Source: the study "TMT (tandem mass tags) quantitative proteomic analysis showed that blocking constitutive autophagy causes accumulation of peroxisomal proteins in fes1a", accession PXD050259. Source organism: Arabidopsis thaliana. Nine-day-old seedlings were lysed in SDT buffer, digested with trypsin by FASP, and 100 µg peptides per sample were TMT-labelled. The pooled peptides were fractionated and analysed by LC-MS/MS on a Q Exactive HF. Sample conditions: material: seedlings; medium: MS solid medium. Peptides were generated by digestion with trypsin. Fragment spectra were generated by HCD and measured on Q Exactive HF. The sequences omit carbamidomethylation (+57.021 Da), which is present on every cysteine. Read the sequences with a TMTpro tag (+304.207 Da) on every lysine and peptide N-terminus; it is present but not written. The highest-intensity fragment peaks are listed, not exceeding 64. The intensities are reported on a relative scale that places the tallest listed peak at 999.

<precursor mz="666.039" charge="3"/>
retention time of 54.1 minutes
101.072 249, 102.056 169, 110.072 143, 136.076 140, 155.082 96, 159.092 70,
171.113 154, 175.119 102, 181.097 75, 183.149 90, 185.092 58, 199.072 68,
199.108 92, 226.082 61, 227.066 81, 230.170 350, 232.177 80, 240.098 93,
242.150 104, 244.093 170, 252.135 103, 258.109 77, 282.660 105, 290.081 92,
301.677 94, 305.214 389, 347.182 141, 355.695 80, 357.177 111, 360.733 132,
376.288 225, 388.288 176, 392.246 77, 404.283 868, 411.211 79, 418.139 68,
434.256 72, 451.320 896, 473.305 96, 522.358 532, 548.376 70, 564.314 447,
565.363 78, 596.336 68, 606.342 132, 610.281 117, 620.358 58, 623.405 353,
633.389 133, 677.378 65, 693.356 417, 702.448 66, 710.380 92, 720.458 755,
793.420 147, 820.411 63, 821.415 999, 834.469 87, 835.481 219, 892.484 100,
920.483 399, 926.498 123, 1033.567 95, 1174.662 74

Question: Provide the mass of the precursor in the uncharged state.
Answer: Result 1995.095 Da; calc: (m/z − 1.00728) × 3.

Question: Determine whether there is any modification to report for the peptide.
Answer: No modification to report.

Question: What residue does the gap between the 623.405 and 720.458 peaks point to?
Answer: With a residue mass of 97.053, proline (P) matches the gap of 97.053.

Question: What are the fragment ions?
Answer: 101.07 -> imm. Q, 102.06 -> imm. E, 171.11 -> int. PT-CO, 181.10 -> int. PT-H2O, 199.11 -> int. PT, 240.10 -> int. EQ-H2O, 242.15 -> int. LQ, 244.09 -> int. QD, 258.11 -> int. EQ, 290.08 -> int. CE, 305.21 -> cleaved tag, 357.18 -> int. EQV, 360.73 -> y4²⁺, 376.29 -> a1, 404.28 -> b1, 418.14 -> int. CEQ, 451.32 -> y1, 522.36 -> y2, 564.31 -> b2, 623.41 -> y3, 693.36 -> b3, 702.45 -> y4-H2O, 720.46 -> y4, 793.42 -> a4, 821.42 -> b4, 835.48 -> y5, 892.48 -> a5, 920.48 -> b5, 1033.57 -> b6

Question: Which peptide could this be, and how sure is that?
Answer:
#1 VCEQVLQDPTAK [99%]

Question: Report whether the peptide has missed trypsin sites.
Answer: No missed cleavages.

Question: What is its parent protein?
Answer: DNAJ heat shock N-terminal domain-containing protein (At1g21080, F4HWD5), residues 281 to 292.

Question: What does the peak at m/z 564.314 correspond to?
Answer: m/z: 564.314 | Ion: b2 | Description: the first 2 residues (VC), charge 1+